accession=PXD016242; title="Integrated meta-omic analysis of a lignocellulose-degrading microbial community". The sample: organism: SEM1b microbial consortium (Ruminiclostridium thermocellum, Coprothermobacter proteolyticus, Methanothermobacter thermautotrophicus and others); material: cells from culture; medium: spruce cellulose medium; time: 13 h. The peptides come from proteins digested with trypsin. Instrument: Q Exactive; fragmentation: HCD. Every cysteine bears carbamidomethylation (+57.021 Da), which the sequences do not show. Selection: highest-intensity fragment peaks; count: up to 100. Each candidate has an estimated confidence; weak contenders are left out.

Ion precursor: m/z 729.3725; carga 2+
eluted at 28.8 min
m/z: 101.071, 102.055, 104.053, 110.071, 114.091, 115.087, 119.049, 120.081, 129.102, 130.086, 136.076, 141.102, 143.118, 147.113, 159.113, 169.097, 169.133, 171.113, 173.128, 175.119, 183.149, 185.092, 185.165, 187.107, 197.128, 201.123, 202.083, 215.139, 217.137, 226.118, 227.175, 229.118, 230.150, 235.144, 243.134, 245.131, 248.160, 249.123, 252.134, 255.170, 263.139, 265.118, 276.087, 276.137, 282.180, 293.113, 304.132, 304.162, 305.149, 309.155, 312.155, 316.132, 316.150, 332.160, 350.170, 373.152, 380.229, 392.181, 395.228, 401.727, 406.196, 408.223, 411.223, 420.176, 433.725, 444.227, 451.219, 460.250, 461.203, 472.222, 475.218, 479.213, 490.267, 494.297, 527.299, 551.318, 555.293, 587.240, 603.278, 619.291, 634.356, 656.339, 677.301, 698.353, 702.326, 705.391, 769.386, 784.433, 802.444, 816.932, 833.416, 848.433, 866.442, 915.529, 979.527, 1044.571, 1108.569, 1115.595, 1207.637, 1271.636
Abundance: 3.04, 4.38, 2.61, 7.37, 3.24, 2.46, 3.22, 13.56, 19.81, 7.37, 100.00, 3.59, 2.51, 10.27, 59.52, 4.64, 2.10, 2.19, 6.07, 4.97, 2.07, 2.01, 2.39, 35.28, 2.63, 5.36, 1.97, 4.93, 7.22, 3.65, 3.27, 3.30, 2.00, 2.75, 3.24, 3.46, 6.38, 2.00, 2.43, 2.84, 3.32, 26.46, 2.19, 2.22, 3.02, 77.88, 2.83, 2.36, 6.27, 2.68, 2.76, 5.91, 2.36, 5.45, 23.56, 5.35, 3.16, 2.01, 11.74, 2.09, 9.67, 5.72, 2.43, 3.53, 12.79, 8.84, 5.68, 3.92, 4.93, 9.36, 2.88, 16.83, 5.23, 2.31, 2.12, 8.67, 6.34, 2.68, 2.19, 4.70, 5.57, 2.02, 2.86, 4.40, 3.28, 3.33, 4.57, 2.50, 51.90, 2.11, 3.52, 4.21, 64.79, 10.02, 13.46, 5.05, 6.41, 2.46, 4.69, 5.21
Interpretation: SVYELPAM(+15.99)GVFTK
Confidence: very high
Competing matches: none
Formula: C67H104N14O20S; Calculated monoisotopic mass: 1456.7272 Da; Explained intensity: 81%; Bond coverage: 11 of 12; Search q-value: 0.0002; From protein: Putative creatinine amidohydrolase (Cst_c10320, L7VIX2); Residues: 359-371; Organism: Thermoclostridium stercorarium; Precursor neutral mass: 1456.730 Da; Residues whose order the peaks leave open: S1-V2
Assignments: {"136.076": "immonium Y", "293.113": "int(YE)", "866.442": "y8", "159.113": "a2", "802.444": "y8-CH4SO", "187.107": "b2", "265.118": "int(YE-CO)", "350.170": "b3", "129.102": "y1-H2O", "479.213": "b4", "120.081": "immonium F", "979.527": "y9", "433.725": "y8²⁺", "395.228": "y3", "147.113": "y1", "915.529": "y9-CH4SO", "406.196": "int(YEL)", "472.222": "int(PAM(+15.99)GV)", "551.318": "y5", "130.086": "y1-NH3", "1108.569": "y10", "248.160": "y2", "316.132": "int(PAM(+15.99))", "451.219": "a4", "634.356": "y6-CH4SO", "332.160": "b3-H2O", "373.152": "int(PAM(+15.99)G)", "490.267": "y9²⁺", "1271.636": "y11", "1044.571": "y10-CH4SO", "215.139": "int(EL-CO)", "461.203": "b4-H2O", "619.291": "int(PAM(+15.99)GVF)", "1207.637": "y11-CH4SO", "169.097": "b2-H2O", "769.386": "y7", "698.353": "y6", "102.055": "immonium E", "848.433": "y8-H2O", "705.391": "y7-CH4SO", "263.139": "int(VY)", "243.134": "int(EL)", "282.180": "int(LPA)", "304.132": "int(M(+15.99)GV)", "235.144": "int(VY-CO)", "104.053": "immonium M", "411.223": "int(ELPA)", "494.297": "y4", "401.727": "y8-CH4SO²⁺", "392.181": "int(VYE)", "230.150": "y2-H2O", "249.123": "int(FT)"}